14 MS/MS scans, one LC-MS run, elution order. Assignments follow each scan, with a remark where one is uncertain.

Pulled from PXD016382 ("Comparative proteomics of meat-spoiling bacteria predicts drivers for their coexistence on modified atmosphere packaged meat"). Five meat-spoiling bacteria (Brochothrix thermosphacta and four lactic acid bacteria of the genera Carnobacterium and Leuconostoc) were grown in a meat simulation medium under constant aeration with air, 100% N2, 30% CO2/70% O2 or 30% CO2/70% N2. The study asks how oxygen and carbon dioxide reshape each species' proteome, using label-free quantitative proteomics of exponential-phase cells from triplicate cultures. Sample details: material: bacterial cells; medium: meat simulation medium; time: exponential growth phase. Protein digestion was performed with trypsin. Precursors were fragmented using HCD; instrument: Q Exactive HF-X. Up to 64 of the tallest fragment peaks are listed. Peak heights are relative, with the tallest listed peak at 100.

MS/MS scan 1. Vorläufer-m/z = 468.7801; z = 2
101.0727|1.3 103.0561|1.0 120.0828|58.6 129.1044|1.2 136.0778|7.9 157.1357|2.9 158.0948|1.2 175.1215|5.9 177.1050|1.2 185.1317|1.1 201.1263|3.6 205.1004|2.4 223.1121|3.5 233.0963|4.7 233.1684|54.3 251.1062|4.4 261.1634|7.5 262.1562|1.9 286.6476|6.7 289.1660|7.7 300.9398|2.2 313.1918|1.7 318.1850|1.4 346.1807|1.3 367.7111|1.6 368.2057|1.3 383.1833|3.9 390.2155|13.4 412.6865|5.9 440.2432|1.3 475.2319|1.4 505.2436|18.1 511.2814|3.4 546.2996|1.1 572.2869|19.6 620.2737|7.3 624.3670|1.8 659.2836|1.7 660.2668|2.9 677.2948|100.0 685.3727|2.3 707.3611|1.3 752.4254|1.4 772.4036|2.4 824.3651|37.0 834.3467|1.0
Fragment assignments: y1 +R = 175.1215; y4 +HAG = 440.2432; y5 +A = 511.2814; y6 +I = 624.3670; y7 +Q = 752.4254; b2 +AI = 185.1317; b3 +Q = 313.1918; y1-NH3 = 158.0948; y7-NH3(2+) = 368.2057; a2 = 157.1357; imm Q = 101.0727
Suggested sequence: AIQIAHAGR
Match probability: 75%

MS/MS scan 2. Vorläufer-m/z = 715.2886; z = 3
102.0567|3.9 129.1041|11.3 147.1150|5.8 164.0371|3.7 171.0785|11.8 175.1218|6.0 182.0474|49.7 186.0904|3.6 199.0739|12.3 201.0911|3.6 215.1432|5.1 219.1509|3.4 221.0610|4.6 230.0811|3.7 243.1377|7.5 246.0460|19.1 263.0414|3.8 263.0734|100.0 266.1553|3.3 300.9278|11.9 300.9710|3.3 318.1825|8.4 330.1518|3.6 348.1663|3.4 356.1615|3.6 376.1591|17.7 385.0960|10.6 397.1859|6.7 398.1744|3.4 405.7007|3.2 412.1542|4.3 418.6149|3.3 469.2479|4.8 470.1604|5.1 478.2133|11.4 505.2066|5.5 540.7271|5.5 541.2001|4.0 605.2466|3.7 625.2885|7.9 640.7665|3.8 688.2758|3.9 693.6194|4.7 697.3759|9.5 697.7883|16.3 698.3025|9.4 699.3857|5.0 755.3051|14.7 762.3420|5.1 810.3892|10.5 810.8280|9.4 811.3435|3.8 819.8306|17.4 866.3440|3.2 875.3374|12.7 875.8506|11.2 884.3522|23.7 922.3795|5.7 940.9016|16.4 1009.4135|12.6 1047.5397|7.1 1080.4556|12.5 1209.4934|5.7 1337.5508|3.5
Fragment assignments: y1 +K = 147.1150; y3 +GN = 318.1825; y4 +C[Carbamidomethyl] = 478.2133; y5 +F = 625.2885; y6 +H = 762.3420; y7 +C[Carbamidomethyl] = 922.3795; y8 +S = 1009.4135; y8(2+) = 505.2066; y9 +A = 1080.4556; y9(2+) = 540.7271; y10 +E = 1209.4934; y10(2+) = 605.2466; y11(2+) +A = 640.7665; y12 +G = 1337.5508; y13(2+) +G = 697.7883; y14(2+) +D = 755.3051; y15(2+) +E = 819.8306; y16(2+) +E = 884.3522; y17(2+) +I = 940.9016; b2 +DM[Oxidation] = 263.0734; b3 +I = 376.1591; y1-H2O = 129.1041; y15-H2O(2+) = 810.8280; y16-H2O(2+) = 875.3374; y16-NH3(2+) = 875.8506; b2-CH4SO = 199.0739; a3 = 348.1663; p-CH4SO(3+) = 693.6194; int(GGA) = 186.0904; int(AE) = 201.0911; int(IE-CO) = 215.1432; int(DGG) = 230.0811; int(IE) = 243.1377; imm E = 102.0567
Suggested sequence: DM[Oxidation]IEEDGGAEASC[Carbamidomethyl]HFC[Carbamidomethyl]GNK at M+1
Match probability: 99%

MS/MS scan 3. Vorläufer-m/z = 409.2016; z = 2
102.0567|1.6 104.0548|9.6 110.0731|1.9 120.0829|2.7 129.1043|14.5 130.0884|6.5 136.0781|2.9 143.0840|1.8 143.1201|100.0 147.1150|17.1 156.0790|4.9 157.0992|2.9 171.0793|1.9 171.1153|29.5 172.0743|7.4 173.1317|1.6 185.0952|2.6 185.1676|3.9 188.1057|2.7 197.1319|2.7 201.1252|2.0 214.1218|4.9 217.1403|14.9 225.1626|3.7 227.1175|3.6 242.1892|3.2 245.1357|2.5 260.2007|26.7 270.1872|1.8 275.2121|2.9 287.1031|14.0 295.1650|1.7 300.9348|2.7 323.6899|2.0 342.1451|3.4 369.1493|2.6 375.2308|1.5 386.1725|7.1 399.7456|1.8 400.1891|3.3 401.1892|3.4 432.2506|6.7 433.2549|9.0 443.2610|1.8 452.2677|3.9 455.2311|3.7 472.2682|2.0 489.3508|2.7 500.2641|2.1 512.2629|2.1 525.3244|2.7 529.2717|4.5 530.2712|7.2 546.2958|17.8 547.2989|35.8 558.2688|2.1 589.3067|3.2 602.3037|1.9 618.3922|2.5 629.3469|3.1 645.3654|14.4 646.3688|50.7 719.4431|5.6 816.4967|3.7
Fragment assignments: y1 +H = 156.0790; y2 +A = 227.1175; y3 +D = 342.1451; y4 +I = 455.2311; y5 +F = 602.3037; a2 = 188.1057; imm H = 110.0731; imm F = 120.0829
Suggested sequence: NTFIDAH
Match probability: 75%

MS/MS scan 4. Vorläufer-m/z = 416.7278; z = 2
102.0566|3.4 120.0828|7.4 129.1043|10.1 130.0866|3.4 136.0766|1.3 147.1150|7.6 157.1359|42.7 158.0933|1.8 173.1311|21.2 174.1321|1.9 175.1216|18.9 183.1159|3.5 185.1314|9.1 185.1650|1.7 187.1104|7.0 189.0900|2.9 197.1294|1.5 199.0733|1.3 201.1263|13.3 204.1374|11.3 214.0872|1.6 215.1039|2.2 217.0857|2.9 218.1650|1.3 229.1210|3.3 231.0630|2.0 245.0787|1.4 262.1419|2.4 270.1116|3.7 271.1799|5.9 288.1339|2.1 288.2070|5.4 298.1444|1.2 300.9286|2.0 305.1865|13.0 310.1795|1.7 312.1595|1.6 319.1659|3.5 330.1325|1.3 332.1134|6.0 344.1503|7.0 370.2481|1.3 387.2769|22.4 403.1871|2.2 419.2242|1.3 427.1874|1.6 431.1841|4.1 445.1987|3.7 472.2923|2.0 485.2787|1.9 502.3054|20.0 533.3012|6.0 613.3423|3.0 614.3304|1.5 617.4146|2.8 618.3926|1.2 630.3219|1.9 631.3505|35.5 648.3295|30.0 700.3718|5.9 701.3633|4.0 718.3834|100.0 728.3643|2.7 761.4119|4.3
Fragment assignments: y1 +K = 147.1150; y2 +G = 204.1374; y3 +T = 305.1865; y5 +DL = 533.3012; y6 +N[Deamidated] = 648.3295; y7 +L = 761.4119; b2 +AL = 185.1314; y1-H2O = 129.1043; y1-NH3 = 130.0866; y2-NH3 = 187.1104; y4-NH3(2+) = 201.1263; y6-H2O = 630.3219; a2 = 157.1359; int(LN[Deamidated]D) = 344.1503; int(N[Deamidated]DLT) = 445.1987
Suggested sequence: ALN[Deamidated]DLTGK
Match probability: 99%

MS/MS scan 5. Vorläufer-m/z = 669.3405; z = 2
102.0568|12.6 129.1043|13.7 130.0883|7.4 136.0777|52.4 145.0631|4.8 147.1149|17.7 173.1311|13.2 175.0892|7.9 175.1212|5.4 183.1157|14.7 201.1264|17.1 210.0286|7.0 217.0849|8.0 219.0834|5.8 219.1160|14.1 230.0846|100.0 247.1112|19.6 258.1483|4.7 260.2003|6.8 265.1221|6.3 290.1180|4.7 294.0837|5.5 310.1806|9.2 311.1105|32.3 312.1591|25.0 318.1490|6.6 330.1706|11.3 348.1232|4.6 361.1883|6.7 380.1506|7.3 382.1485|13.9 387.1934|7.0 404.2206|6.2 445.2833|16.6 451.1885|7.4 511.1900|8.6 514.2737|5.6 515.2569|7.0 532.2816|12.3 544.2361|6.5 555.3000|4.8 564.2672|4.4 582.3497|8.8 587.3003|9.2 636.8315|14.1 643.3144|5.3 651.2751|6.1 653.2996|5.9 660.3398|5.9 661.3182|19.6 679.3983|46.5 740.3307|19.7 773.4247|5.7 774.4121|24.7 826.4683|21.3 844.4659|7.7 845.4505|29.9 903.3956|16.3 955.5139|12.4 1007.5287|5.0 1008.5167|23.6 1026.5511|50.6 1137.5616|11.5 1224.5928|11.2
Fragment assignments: y1 +K = 147.1149; y3 +QE = 404.2206; y4 +Q = 532.2816; y6 +LQ[Deamidated] = 774.4121; y7 +A = 845.4505; y8 +Y = 1008.5167; y9 +E = 1137.5616; y10 +S = 1224.5928; b2 +LS = 201.1264; b3 +E = 330.1706; y1-H2O = 129.1043; y1-NH3 = 130.0883; y2-H2O = 258.1483; y3-NH3 = 387.1934; y4-H2O = 514.2737; y4-NH3 = 515.2569; y5-H2O = 643.3144; b2-H2O = 183.1157; b3-H2O = 312.1591; a2 = 173.1311; p-H2O(2+) = 660.3398; int(SEY) = 380.1506; int(SEYA) = 451.1885; imm E = 102.0568; imm Y = 136.0777
Suggested sequence: LSEYALQ[Deamidated]QQEK
Match probability: 95%

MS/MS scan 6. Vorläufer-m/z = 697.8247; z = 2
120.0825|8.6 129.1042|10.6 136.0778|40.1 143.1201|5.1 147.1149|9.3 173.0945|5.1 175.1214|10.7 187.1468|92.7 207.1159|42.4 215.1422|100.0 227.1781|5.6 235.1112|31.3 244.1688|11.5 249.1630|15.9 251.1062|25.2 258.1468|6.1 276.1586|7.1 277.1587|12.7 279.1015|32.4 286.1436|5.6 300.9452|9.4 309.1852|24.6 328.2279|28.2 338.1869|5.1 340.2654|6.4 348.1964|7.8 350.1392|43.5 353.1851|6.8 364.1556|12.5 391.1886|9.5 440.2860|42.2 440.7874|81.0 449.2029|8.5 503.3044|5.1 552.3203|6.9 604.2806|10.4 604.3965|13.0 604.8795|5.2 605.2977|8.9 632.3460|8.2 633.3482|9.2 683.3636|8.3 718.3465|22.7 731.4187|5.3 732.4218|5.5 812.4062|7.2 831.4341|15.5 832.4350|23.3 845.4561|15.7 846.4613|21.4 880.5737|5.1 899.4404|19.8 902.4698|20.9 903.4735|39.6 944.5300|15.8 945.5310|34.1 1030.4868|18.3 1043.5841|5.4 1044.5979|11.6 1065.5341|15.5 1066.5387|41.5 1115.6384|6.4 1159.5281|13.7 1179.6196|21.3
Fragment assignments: y1 +R = 175.1214; y2 +Y = 338.1869; y4 +TL = 552.3203; y5 +M = 683.3636; y6 +E = 812.4062; y7 +S = 899.4404; y8 +M = 1030.4868; y9 +E = 1159.5281; b2 +AY = 235.1112; b3 +E = 364.1556; a2 = 207.1159; imm Y = 136.0778
Suggested sequence: AYEMSEMTLYR at M+1
Match probability: 98%

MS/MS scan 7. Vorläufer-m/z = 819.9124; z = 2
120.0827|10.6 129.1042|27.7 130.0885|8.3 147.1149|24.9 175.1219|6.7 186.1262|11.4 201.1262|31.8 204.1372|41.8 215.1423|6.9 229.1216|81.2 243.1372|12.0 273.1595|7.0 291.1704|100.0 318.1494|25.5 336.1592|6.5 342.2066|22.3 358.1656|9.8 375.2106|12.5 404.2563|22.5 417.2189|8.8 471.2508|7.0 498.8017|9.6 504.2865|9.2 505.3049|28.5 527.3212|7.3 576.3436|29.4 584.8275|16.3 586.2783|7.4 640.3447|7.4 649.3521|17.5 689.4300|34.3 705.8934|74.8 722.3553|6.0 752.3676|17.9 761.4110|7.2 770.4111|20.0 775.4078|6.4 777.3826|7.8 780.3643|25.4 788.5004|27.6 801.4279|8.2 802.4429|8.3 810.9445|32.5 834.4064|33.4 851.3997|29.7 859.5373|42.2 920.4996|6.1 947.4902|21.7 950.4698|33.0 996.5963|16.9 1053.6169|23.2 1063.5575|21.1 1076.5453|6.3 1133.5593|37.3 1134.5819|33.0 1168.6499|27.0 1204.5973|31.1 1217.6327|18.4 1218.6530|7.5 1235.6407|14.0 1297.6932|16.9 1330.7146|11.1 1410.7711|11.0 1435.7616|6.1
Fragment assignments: y4 = 504.2865; y7 +SAD = 777.3826; y8 +G = 834.4064; y9 +L = 947.4902; y10 +E = 1076.5453; y11 +G = 1133.5593; y12 +A = 1204.5973; b3 +FST = 336.1592; b3-H2O = 318.1494; b4-H2O = 417.2189; imm F = 120.0827
Suggested sequence: FSTVAGELGSADTLRD
Match probability: 90%

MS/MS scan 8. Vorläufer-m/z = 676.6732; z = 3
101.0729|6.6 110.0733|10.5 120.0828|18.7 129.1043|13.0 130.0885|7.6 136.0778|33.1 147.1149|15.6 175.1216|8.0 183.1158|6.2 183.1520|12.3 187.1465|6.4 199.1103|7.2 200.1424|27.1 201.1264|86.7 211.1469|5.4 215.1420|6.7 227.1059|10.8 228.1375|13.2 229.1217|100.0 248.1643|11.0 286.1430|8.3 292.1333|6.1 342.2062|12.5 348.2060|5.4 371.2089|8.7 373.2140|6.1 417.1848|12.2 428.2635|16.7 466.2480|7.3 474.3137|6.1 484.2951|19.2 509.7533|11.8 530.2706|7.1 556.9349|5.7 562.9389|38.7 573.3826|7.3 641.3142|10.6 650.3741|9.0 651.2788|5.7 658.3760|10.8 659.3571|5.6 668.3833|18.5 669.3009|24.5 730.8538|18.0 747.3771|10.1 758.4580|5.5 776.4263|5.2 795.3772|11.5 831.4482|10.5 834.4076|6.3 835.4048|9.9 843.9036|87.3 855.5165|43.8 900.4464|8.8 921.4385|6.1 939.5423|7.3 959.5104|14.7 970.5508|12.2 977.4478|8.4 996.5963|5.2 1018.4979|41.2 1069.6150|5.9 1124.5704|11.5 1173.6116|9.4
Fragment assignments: y1 +K = 147.1149; y2 +T = 248.1643; y7 = 747.3771; y8 +S = 834.4076; y9 +S = 921.4385; y10 +P = 1018.4979; y10(2+) = 509.7533; y14(2+) = 730.8538; y15(2+) +E = 795.3772; y16(2+) +P = 843.9036; y16(3+) = 562.9389; y17(2+) +L = 900.4464; b2 +DL = 229.1217; b3 +L = 342.2062; b12(2+) = 641.3142; y1-H2O = 129.1043; y1-NH3 = 130.0885; a2 = 201.1264; int(LP-CO) = 183.1520; int(PE-CO) = 199.1103; int(LP) = 211.1469; int(PE) = 227.1059; imm H = 110.0733; imm F = 120.0828
Suggested sequence: DLLPEGFTHPSSPN[Ammonia-loss]GTFTK
Match probability: 70%

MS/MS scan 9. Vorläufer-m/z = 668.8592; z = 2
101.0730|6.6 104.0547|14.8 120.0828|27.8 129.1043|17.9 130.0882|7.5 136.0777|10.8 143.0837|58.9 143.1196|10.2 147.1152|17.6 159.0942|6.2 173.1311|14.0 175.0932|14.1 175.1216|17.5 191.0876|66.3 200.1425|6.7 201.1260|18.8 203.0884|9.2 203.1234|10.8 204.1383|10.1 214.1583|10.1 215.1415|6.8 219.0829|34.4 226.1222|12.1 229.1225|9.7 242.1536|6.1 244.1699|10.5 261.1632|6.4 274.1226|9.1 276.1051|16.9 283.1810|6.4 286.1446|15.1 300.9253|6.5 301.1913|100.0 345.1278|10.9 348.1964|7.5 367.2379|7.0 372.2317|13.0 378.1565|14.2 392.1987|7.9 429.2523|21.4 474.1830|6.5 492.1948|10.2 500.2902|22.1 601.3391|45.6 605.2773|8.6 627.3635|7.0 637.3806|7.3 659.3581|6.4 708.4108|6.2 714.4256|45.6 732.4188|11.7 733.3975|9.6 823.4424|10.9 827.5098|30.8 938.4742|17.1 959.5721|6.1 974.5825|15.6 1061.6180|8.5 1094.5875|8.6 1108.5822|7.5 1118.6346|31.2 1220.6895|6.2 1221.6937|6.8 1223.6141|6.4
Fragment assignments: y1 +K = 147.1152; y2 +G = 204.1383; y3 +P = 301.1913; y4 +A = 372.2317; y5 +G = 429.2523; y6 +A = 500.2902; y7 +T = 601.3391; y8 +L = 714.4256; y9 +L = 827.5098; y10 +F = 974.5825; y11 +S = 1061.6180; y12 +G = 1118.6346; b2 +SM = 219.0829; b3 +G = 276.1051; y1-H2O = 129.1043; y1-NH3 = 130.0882; y3-H2O = 283.1810; b4-H2O = 345.1278; b5-H2O = 492.1948; a2 = 191.0876; int(LT) = 215.1415; int(GAP) = 226.1222; int(FL) = 261.1632; int(SFL) = 348.1964; imm M = 104.0547; imm F = 120.0828
Suggested sequence: SMGSFLLTAGAPGK
Match probability: 99%

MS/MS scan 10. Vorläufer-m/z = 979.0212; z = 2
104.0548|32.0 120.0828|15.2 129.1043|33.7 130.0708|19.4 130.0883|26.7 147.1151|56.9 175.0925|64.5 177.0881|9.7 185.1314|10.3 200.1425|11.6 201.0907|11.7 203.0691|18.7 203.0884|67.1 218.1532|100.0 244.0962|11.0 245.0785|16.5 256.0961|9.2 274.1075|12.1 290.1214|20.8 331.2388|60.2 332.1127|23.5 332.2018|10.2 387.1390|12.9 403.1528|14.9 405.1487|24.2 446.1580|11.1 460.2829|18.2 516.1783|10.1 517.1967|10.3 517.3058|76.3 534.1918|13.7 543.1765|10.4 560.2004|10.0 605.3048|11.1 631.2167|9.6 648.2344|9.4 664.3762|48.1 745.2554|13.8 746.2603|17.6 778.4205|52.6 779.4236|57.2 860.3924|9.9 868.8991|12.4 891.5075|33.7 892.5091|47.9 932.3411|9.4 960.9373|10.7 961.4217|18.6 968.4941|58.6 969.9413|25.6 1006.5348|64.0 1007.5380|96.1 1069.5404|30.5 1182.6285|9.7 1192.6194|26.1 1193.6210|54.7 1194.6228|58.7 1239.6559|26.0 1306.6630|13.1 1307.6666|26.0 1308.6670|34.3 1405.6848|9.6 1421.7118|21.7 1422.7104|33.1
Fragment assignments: y9 = 968.4941; y10 +T = 1069.5404; y11 +L = 1182.6285; y12 +G = 1239.6559; b2 +AI = 185.1314; b3 +F = 332.2018; b6 +ASD = 605.3048; imm F = 120.0828
Suggested sequence: AIFASDLGLTPSND[Dehydrated]GEVIR
Match probability: 15%
Other candidates: AIFASDLGLTPS[Dehydrated]NDGEVIR - 10%; AIFASDLGLTPSNDGE[Dehydrated]VIR - 10%

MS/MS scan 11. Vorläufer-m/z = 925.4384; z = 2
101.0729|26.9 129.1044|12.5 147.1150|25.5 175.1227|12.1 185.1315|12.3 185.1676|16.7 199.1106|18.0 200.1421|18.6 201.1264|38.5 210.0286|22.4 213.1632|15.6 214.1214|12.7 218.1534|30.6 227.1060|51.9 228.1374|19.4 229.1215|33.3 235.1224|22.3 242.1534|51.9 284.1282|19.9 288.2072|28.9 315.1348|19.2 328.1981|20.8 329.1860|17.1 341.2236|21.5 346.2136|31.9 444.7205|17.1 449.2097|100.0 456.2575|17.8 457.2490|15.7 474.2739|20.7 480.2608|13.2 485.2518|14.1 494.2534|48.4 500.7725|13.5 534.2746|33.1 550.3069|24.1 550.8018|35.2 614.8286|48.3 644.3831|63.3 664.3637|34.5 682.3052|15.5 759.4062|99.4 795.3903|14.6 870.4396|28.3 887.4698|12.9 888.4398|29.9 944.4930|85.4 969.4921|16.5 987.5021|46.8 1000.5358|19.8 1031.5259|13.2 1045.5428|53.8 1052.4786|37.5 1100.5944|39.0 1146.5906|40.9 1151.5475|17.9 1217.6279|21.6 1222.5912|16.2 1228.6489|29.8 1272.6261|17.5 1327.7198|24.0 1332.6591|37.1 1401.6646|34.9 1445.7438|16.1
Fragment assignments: y4 = 449.2097; b7 = 682.3052; b8 +I = 795.3903; b12 = 1272.6261; b13 +E = 1401.6646; y10-NH3 = 1151.5475; y11-NH3 = 1222.5912; imm Q = 101.0729
Suggested sequence: MGDIGHAIQSYVEPEGF
Match probability: 75%

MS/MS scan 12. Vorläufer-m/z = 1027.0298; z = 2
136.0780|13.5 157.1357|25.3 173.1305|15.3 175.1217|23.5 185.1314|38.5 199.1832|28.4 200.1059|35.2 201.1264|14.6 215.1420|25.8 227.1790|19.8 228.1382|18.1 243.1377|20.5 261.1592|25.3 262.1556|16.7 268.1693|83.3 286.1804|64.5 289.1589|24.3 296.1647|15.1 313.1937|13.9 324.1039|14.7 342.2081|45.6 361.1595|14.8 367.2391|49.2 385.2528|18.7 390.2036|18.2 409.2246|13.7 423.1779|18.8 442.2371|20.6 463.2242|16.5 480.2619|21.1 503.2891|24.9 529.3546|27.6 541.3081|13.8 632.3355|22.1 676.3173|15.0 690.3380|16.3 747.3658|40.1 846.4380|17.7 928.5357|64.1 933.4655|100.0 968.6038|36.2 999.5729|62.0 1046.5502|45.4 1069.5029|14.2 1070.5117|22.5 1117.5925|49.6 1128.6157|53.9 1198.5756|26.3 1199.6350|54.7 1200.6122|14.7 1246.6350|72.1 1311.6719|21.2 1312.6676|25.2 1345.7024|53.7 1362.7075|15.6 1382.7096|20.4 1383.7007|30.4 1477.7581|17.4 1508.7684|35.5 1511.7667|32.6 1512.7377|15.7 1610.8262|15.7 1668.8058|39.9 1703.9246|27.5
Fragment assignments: y2 +NK = 261.1592; y3 +E = 390.2036; y4 +L = 503.2891; y5 +E = 632.3355; y6 +D = 747.3658; y7 +V = 846.4380; y8 +S = 933.4655; y9 +I = 1046.5502; y10 +A = 1117.5925; y11 +E = 1246.6350; y12 +V = 1345.7024; y13 +Y = 1508.7684; y14 +C[Carbamidomethyl] = 1668.8058; b2 +AI = 185.1314; b3 +T = 286.1804; b4 +V = 385.2528; b3-H2O = 268.1693; b4-H2O = 367.2391; b6-H2O = 690.3380; a2 = 157.1357; int(TV-CO) = 173.1305; int(TV) = 201.1264; int(IT) = 215.1420; int(EL) = 243.1377; int(C[Carbamidomethyl]Y) = 324.1039; int(TVC[Carbamidomethyl]) = 361.1595; int(VC[Carbamidomethyl]Y) = 423.1779; int(YVEA) = 463.2242; imm Y = 136.0780
Suggested sequence: AITVC[Carbamidomethyl]YVEAISVDELENK
Match probability: 99%

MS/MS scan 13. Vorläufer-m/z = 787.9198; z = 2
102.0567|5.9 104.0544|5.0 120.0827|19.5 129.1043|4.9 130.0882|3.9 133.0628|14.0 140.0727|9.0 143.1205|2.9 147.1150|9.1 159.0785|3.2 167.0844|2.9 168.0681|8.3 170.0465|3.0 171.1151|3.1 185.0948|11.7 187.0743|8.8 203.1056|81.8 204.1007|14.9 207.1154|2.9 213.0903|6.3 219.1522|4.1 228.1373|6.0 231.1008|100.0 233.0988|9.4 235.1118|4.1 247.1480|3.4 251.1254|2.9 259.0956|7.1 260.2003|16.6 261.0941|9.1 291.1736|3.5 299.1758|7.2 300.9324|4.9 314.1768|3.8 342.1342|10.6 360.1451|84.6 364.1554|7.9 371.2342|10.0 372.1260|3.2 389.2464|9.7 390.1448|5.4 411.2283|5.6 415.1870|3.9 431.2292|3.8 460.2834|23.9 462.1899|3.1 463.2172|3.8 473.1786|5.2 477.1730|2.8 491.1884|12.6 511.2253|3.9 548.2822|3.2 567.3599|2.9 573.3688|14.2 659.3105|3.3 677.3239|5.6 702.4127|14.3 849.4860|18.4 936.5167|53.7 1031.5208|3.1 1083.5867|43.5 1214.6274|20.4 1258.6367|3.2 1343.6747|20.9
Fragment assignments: y1 +N = 133.0628; y2 +A = 204.1007; y5 +GGL = 431.2292; b2 +VF = 247.1480; b10 = 1031.5208; b13 +IGG = 1258.6367; y2-NH3 = 187.0743; y3-H2O = 299.1758; a2 = 219.1522; imm E = 102.0567; imm F = 120.0827
Suggested sequence: VFDTPLAESAIGGLAN
Match probability: 80%

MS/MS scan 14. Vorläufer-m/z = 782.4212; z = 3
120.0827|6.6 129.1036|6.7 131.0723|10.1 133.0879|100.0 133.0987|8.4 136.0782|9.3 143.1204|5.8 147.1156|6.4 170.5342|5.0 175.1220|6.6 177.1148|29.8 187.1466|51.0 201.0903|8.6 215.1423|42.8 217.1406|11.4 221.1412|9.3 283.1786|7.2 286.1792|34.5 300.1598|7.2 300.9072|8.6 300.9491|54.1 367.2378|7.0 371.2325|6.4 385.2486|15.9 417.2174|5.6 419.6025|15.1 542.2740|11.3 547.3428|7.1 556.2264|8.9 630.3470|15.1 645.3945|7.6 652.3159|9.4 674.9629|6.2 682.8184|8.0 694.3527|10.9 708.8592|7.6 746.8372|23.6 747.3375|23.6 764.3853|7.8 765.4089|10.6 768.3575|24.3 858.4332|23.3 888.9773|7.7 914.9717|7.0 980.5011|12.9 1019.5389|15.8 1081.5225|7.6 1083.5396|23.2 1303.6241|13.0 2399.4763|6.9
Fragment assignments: y1 +R = 175.1220; y9 = 1083.5396; y9(2+) = 542.2740; y11 +GY = 1303.6241; y11(2+) = 652.3159; y12(2+) +L = 708.8592; y13(2+) +L = 765.4089; y15(2+) +GE = 858.4332; y16(2+) +L = 914.9717; y17(2+) +M = 980.5011; b2 +TL = 215.1423; b3 +A = 286.1792; b4 +V = 385.2486; y9-CH4SO = 1019.5389; b4-H2O = 367.2378; a2 = 187.1466; int(LGE) = 300.1598; imm Y = 136.0782
Suggested sequence: TLAVMLGELLGYPAHM[Oxidation]EDLVR at M+1
Match probability: 85%